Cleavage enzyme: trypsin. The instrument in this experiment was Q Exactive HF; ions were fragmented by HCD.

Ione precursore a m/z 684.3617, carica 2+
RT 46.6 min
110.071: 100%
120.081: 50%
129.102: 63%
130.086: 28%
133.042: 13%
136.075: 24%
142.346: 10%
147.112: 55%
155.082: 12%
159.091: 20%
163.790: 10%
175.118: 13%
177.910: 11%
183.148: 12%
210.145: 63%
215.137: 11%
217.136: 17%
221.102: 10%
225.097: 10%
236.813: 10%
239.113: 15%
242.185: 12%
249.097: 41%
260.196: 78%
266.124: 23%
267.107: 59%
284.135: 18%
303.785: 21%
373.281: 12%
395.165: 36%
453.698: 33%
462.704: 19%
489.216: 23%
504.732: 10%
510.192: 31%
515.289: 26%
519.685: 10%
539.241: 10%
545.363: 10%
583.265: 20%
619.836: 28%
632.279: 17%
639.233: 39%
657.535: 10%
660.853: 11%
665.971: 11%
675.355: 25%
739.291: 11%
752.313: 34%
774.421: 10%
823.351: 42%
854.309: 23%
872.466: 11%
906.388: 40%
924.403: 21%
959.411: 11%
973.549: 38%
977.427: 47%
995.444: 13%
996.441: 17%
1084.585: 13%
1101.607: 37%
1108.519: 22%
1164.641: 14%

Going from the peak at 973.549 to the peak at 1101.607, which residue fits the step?
The residue matching the gap of 128.058 is glutamine (Q), residue mass 128.059.

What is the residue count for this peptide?
The peptide is 12 residues long.

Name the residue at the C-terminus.
It is lysine (K).

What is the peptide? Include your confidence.
[Acetyl]-SHQDELATAILK 99%

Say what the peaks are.
110.07: immonium H
129.10: y1-H2O
130.09: y1-NH3
147.11: y1
239.11: a2
242.19: y2-H2O
249.10: b2-H2O
260.20: y2
266.12: internal-HQ
267.11: b2
373.28: y3
395.17: b3
453.70: b8-H2O++
462.70: b8++
489.22: b9-H2O++
510.19: b4
545.36: y5
619.84: y11++
639.23: b5
675.36: p-H2O++
752.31: b6
823.35: b7
906.39: b8-H2O
924.40: b8
973.55: y9
977.43: b9-H2O
995.44: b9
1084.59: y10-NH3
1101.61: y10
1108.52: b10

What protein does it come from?
vesicle-fusing ATPase (LOC116302752, A0A6P8IMB3, Actinia tenebrosa), residues 2 to 13.

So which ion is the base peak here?
Ion: immonium H. m/z: 110.071. Corresponds to the immonium ion of histidine.

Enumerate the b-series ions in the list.
b2, b3, b4, b5, b6, b7, b8, b9 and b10.